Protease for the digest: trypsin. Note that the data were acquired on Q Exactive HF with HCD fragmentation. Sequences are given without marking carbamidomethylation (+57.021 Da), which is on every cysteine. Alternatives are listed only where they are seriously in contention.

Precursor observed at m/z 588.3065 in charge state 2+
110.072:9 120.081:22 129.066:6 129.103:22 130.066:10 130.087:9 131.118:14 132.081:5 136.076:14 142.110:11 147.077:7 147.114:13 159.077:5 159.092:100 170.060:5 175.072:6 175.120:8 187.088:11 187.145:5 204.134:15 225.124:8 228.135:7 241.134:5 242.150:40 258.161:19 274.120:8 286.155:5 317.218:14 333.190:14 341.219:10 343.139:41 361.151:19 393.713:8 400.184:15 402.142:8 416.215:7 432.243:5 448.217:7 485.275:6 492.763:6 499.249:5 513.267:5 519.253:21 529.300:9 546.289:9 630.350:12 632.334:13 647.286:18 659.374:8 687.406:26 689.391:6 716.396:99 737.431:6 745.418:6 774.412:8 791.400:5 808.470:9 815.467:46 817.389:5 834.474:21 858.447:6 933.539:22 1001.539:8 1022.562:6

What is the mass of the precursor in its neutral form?
Using (m/z − 1.00728) × 2, the mass is 1174.598 Da.

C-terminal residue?
Lysine (K).

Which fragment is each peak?
| m/z | ion |
|---|---|
| 147.114 | y1 +K |
| 204.134 | y2 +G |
| 317.218 | y3 +I |
| 432.243 | y4 +D |
| 546.289 | y5 +N |
| 659.374 | y6 +L |
| 716.396 | y7 +G |
| 815.467 | y8 +V |
| 1001.539 | y9 +W |
| 175.072 | b2 +SS |
| 361.151 | b3 +W |
| 129.103 | y1-H2O |
| 130.087 | y1-NH3 |
| 492.763 | y9-NH3++ |
| 343.139 | b3-H2O |
| 147.077 | a2 |
| 228.135 | LN internal |
| 258.161 | WV-CO internal |
| 274.120 | SW internal |
| 286.155 | WV internal |
| 400.184 | GLND internal |
| 159.092 | immonium W |

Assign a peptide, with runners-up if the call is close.
SSWVGLNDIGK
Estimated probability: 99%
Apparently also in the isolation window: LQVFPTIASAK, charge 2, m/z 587.85; its peaks: b2 242.150, b3 341.219, y7 687.406, y8 834.474, y9 933.539